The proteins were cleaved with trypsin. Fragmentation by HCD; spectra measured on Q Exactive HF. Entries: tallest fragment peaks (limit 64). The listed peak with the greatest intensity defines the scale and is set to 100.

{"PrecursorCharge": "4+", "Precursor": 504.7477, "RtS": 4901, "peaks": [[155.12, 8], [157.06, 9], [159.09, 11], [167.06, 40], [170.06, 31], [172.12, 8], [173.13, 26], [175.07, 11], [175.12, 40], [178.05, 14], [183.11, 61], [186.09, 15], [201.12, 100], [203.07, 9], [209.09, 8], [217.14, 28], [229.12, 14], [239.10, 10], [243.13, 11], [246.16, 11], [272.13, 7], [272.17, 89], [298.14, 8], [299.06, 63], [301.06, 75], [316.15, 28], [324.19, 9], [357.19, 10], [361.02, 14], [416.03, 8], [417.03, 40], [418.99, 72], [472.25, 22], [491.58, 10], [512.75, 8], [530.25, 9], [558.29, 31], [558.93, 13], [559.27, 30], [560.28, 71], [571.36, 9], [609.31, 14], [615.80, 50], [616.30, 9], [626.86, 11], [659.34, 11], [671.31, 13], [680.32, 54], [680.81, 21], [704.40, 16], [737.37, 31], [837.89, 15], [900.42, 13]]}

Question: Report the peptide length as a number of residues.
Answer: 17 residues long.

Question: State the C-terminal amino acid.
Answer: R, that is, arginine.

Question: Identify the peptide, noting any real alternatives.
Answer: EVLSDLEDSKYQHAEPR
ID confidence: 99%

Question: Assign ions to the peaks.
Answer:
| m/z | ion |
|---|---|
| 175.12 | y1 |
| 201.12 | a2 |
| 229.12 | b2 |
| 272.17 | y2 |
| 298.14 | int AEP |
| 316.15 | int LSD |
| 324.19 | b3-H2O |
| 472.25 | y4 |
| 491.58 | y12+++ |
| 558.29 | y9++ |
| 558.93 | y14+++ |
| 609.31 | y5 |
| 615.80 | y10++ |
| 671.31 | y11-H2O++ |
| 680.32 | y11++ |
| 737.37 | y6 |
| 837.89 | y14++ |
| 900.42 | y7 |

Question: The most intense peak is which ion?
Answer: It is a2 at m/z 201.12: the first 2 residues (EV), charge 1+, minus CO.

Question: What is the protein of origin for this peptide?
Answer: AMP deaminase (ampd-1, A0A2C9C377), residues 609 to 625.

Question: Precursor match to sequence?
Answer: Calc. m/z 504.7472, error +1.0 ppm.

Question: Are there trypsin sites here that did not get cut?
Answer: 1, on the C-terminal side of K10.